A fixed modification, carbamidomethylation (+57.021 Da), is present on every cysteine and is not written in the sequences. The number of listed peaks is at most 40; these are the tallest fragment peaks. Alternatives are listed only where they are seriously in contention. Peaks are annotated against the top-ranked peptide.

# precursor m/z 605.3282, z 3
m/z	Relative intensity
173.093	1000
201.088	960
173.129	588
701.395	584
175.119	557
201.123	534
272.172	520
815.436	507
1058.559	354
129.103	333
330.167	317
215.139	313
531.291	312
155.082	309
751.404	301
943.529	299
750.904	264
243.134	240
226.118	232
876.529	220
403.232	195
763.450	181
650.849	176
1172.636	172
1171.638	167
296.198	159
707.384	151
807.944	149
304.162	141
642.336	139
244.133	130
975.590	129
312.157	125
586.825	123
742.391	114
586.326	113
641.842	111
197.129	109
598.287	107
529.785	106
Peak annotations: y(1) at 175.119 | y(2) at 304.162 | y(3) at 403.232 | y(4) at 531.291 | y(6) at 701.395 | y(7) at 815.436 | y(8) at 943.529 | y(9) at 1058.559 | y(9)++ at 529.785 | y(10) at 1171.638 | y(10)++ at 586.326 | y(11)++ at 650.849 | y(12)++ at 707.384 | y(13)++ at 750.904 | b(2) at 201.088 | y(11)-H2O++ at 641.842 | y(13)-NH3++ at 742.391 | a(2) at 173.093 | int IS-CO at 173.129 | int IS at 201.123 | int EI-CO at 215.139 | int EI at 243.134 | int EIS-H2O at 312.157 | int EIS at 330.167 | y(10)++ iso1 at 586.825 | y(13)++ iso1 at 751.404 | y(10) iso1 at 1172.636
Peptide call: AEISLELDKNGLQVER [0.99]
Modified residues: none
Monoisotopic mass: 1812.9581 Da
Precursor mass error: +2.5 ppm
Intensity explained: 76%
Bond coverage: 13 of 15
Source protein: Glutamine synthetase (glnA, A0ABY6I4A8)
Residues the ladder does not order: A1-E2, G11-L12

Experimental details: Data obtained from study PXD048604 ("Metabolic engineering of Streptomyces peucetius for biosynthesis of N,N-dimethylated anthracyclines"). Species: Streptomyces peucetius subsp. caesius. Proteolysis was carried out with trypsin. Fragment spectra were generated by HCD and measured on Q Exactive HF.